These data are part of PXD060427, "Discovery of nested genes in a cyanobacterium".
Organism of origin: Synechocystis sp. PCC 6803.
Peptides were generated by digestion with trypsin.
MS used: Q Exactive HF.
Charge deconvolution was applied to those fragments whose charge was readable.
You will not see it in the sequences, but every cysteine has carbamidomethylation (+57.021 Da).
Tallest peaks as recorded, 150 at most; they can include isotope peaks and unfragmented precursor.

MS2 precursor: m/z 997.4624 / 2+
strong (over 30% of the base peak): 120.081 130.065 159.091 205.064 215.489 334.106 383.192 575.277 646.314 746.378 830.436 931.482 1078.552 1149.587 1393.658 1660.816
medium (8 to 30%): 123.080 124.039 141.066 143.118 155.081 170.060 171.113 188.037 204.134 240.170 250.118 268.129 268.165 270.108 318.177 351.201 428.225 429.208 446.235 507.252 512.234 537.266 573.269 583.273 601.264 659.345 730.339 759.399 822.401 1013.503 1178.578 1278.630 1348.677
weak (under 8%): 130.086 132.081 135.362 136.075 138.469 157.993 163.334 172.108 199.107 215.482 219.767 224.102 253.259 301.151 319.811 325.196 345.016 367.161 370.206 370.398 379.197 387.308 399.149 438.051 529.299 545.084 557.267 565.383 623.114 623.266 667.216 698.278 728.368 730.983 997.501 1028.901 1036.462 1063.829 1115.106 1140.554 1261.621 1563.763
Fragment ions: 204.134 -> y2 +GK, 318.177 -> y3 +N, 446.235 -> y4 +Q, 575.277 -> y5 +E, 646.314 -> y6 +A, 759.399 -> y7 +L, 830.436 -> y8 +A, 931.482 -> y9 +T, 1078.552 -> y10 +F, 1149.587 -> y11 +A, 1278.630 -> y12 +E, 1393.658 -> y13 +D, 1563.763 -> y15 +GI, 1660.816 -> y16 +P, 205.064 -> b2 +GM[Oxidation], 334.106 -> b3 +E, 601.264 -> b6 +PGI, 130.086 -> y1-NH3, 301.151 -> y3-NH3, 428.225 -> y4-H2O, 429.208 -> y4-NH3, 557.267 -> y5-H2O, 822.401 -> y16-NH3++, 141.066 -> b2-CH4SO, 270.108 -> b3-CH4SO, 367.161 -> b4-CH4SO, 537.266 -> b6-CH4SO, 698.278 -> b7-H2O, 573.269 -> a6, 143.118 -> internal-GI-CO, 155.081 -> internal-PG, 171.113 -> internal-GI, 268.165 -> internal-PGI, 383.192 -> internal-PGID, 512.234 -> internal-PGIDE, 583.273 -> internal-PGIDEA, 120.081 -> immonium F
Peptide matches: {"GM[Oxidation]EPGIDEAFTALAEQNGK": "99%"}
Chemical formula: C84H132N22O32S
Error: +0.2 ppm
Intensity explained: 63%
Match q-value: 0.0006
Protein match: Ferredoxin--NADP reductase (petH, Q55318)
Location: 375-393
Taxon: Synechocystis sp.
Precursor neutral mass: 1992.910 Da